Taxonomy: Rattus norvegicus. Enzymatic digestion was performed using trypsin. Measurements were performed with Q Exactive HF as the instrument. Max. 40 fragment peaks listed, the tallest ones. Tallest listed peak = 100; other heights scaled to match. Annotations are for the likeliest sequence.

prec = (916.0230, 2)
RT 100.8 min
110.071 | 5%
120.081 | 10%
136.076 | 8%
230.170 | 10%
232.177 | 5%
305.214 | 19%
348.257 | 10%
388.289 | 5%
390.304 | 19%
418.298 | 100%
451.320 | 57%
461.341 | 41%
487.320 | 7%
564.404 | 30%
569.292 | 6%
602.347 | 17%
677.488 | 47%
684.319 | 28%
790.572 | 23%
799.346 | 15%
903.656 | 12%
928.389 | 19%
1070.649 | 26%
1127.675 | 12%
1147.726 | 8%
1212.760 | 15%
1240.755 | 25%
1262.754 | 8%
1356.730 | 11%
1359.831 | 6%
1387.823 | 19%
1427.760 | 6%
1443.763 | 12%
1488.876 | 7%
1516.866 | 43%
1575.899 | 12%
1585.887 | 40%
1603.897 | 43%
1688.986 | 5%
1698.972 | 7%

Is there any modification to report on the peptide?
Modified: yes (a TMTpro tag on the N-terminus, trioxidation on C2 and a TMTpro tag on K10).

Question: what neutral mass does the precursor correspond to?
1830.031 Da, the result of (m/z minus 1.00728) times 2.

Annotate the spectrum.
451.320 = y1 | 564.404 = y2 | 677.488 = y3 | 790.572 = y4 | 903.656 = y5 | 1147.726 = y7 | 1262.754 = y8 | 418.298 = b1 | 569.292 = b2 | 684.319 = b3 | 799.346 = b4 | 928.389 = b5 | 390.304 = a1 | 305.214 = cleaved tag

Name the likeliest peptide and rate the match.
[+304.2071]-IC[+47.9847]DDELILIK[+304.2071]
ID confidence: 0.90

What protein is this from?
T-complex protein 1 subunit alpha (Tcp1, P28480), residues 356 to 365.

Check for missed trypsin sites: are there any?
Count: 0.

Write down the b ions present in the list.
b1, b2, b3, b4 and b5.

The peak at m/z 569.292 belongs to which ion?
m/z 569.292 = b2; the first 2 residues (IC), charge 1+.